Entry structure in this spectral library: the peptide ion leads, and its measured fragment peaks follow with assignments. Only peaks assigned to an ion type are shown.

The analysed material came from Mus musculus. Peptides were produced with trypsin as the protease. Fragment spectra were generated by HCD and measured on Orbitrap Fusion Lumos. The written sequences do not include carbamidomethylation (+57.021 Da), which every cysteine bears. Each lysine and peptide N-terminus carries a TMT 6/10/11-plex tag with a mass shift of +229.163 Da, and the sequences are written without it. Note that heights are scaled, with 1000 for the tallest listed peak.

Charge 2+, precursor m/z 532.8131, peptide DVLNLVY
136.075 = 39 [imm(Y)]
182.081 = 54 [y1]
230.170 = 72 [tag ion]
345.197 = 114 [b1]
416.272 = 52 [a2]
444.265 = 253 [b2]
529.354 = 30 [a3]
557.349 = 266 [b3]
643.397 = 122 [a4]
671.392 = 1000 [b4]
756.480 = 86 [a5]
784.476 = 206 [b5]
Reliability: secure

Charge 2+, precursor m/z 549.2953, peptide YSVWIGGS
136.075 = 41 [imm(Y)]
145.061 = 124 [y2-18]
159.092 = 235 [imm(W)]
163.071 = 88 [y2]
171.112 = 29 [internal IG]
202.082 = 355 [y3-18]
228.134 = 47 [internal IGG]
230.170 = 399 [tag ion]
333.178 = 30 [y4]
365.239 = 55 [a1]
393.234 = 179 [b1]
452.270 = 85 [a2]
462.254 = 46 [b2-18]
480.265 = 528 [b2]
551.338 = 283 [a3]
561.322 = 144 [b3-18]
579.333 = 1000 [b3]
737.417 = 231 [a4]
765.412 = 557 [b4]
850.505 = 33 [a5]
878.494 = 60 [b5]
Reliability: secure

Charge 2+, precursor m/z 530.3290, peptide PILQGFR
120.081 = 146 [imm(F)]
158.092 = 102 [y1-17]
175.119 = 287 [y1]
230.170 = 1000 [tag ion]
305.161 = 73 [y2-17]
362.182 = 70 [y3-17]
412.312 = 91 [a2]
440.307 = 254 [b2]
490.240 = 60 [y4-17]
553.391 = 265 [b3]
620.353 = 166 [y5]
681.448 = 168 [b4]
733.441 = 63 [y6]
738.470 = 262 [b5]
Reliability: secure

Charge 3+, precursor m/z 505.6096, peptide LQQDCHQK
110.071 = 210 [imm(H)]
230.170 = 1000 [tag ion]
315.259 = 156 [a1]
321.200 = 245 [y3^2+]
343.254 = 296 [b1]
376.275 = 719 [y1]
471.312 = 343 [b2]
486.321 = 120 [y2-18]
487.306 = 288 [y2-17]
599.371 = 155 [b3]
641.390 = 144 [y3]
697.370 = 111 [b4-17]
714.397 = 802 [b4]
846.434 = 247 [a5]
874.429 = 293 [b5]
1044.515 = 104 [y6]
Reliability: secure

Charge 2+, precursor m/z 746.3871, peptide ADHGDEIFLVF
120.081 = 42 [imm(F)]
166.086 = 17 [y1]
230.170 = 88 [tag ion]
233.165 = 27 [internal IF-28]
261.160 = 26 [internal IF]
265.154 = 13 [y2]
301.207 = 18 [b1]
354.169 = 22 [b5-18^2+]
363.174 = 552 [b5^2+]
416.234 = 115 [b2]
418.690 = 50 [b6-18^2+]
427.695 = 1000 [b6^2+]
475.233 = 22 [b7-18^2+]
484.237 = 193 [b7^2+]
553.293 = 75 [b3]
557.771 = 21 [b8^2+]
610.314 = 36 [b4]
725.341 = 122 [b5]
826.388 = 53 [a6]
854.383 = 205 [b6]
939.471 = 33 [a7]
967.467 = 71 [b7]
1086.539 = 19 [a8]
1114.535 = 31 [b8]
Reliability: secure